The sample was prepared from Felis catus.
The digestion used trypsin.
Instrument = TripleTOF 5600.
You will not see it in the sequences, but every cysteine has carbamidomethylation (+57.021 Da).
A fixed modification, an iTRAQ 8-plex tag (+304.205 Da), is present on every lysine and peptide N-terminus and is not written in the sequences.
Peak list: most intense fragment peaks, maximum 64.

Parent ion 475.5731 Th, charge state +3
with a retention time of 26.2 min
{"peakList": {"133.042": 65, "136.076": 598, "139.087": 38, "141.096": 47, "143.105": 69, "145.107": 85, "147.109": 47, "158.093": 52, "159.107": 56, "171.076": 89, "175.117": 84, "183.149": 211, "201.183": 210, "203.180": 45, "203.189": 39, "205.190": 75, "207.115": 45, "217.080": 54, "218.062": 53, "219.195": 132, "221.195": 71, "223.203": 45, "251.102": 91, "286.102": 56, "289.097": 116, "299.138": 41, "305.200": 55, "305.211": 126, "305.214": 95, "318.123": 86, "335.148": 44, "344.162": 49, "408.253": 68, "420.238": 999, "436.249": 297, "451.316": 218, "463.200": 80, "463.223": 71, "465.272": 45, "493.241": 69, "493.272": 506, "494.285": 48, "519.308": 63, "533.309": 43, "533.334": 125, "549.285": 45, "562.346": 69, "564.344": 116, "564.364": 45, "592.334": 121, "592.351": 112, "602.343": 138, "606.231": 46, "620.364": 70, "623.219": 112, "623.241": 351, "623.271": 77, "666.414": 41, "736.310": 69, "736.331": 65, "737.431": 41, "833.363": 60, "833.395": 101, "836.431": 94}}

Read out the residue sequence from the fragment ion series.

The precursor sits at m/z 475.5731 with charge 3+, so the neutral mass is 1423.697 Da.

With water plus a proton (19.018) as the starting point, the y ladder from the C-terminus reads:
y1 175.117: +156.099 = R
y2 335.148: +160.031 = C(+57.02)
y? 463.200: +128.052 = a gap that fits Q, or A + G (order open)
y? 623.241: +160.041 = C(+57.02)
y? 736.331: +113.090 = L/I
Subtract the last y ion from the whole peptide (MH+): 688.37 = an open gap

b ladder, read from the N-terminal end, beginning with a proton (1.007):
b1 436.249: +435.242 = M with the terminal +304.21
b2 493.272: +57.023 = G
b3 592.351: +99.079 = V

Given the precursor mass, the b ion at 592.351 and the y ion at 736.331 break bonds that are 97.03 apart: P

The steps fix MGVPLC[128.052]CR, where a mass stands for residues that they leave open. I and L are not distinguished.

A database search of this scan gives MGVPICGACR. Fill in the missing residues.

GA weighs 128.059, for the gap of 128.052.
Whole peptide: calculated 1423.704 Da, measured 1423.697.

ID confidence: secure
Fragment ions: 175.117 -> y1, 335.148 -> y2, 463.200 -> y4, 623.241 -> y5, 736.331 -> y6, 833.363 -> y7, 436.249 -> b1, 493.272 -> b2, 592.351 -> b3, 158.093 -> y1-NH3, 318.123 -> y2-NH3, 408.253 -> a1, 465.272 -> a2, 564.344 -> a3, 289.097 -> int CGA, 133.042 -> C(cam) immonium, 305.211 -> tag ion